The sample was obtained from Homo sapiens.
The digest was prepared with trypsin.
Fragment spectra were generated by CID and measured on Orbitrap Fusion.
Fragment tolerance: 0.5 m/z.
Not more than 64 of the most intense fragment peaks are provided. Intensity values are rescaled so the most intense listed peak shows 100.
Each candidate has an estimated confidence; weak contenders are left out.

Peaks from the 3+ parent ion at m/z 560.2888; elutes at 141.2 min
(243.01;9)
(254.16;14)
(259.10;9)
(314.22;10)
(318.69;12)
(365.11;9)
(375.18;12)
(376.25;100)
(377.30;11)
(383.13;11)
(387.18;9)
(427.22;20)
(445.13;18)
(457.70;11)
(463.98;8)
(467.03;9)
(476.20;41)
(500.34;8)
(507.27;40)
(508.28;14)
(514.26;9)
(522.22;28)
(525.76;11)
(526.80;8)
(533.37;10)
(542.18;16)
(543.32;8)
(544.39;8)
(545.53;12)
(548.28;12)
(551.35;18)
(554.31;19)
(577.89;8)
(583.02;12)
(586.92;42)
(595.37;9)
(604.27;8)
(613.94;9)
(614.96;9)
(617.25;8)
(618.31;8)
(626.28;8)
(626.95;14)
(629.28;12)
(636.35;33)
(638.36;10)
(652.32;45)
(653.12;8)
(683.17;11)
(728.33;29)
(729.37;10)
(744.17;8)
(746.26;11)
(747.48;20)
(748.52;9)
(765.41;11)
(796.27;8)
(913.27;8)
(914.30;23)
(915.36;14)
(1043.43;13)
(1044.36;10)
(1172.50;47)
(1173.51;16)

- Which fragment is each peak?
    376.25 y1 +K[TMT6plex]
  507.27 y2 +M
  254.16 y2^2
  636.35 y3 +E
  318.69 y3^2
  765.41 y4 +E
  383.13 y4^2
  476.20 y5^2 +W
  525.76 y6^2 +V
  626.95 y8^2 +SD
  683.17 y9^2 +I
  314.22 b3 +LAE
  427.22 b4 +I
  514.26 b5 +S
  629.28 b6 +D
  728.33 b7 +V
  365.11 b7^2
  457.70 b8^2 +W
  1043.43 b9 +E
  522.22 b9^2
  1172.50 b10 +E
  586.92 b10^2
  652.32 b11^2 +M
  577.89 b10-18^2
  554.31 prec-18^3
  377.30 y1+i
  508.28 y2+i
  729.37 b7+i
  1044.36 b9+i
  1173.51 b10+i

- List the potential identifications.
  LAEISDVWEEMK[TMT6plex]
Match confidence: 99%
Could also be: nothing close

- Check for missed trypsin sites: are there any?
  No site was missed.

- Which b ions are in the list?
  b3, b4, b5, b6, b7, b8, b9, b10 and b11.

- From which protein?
  Spectrin beta chain, non-erythrocytic 1 (SPTBN1, Q01082), residues 1037 to 1048.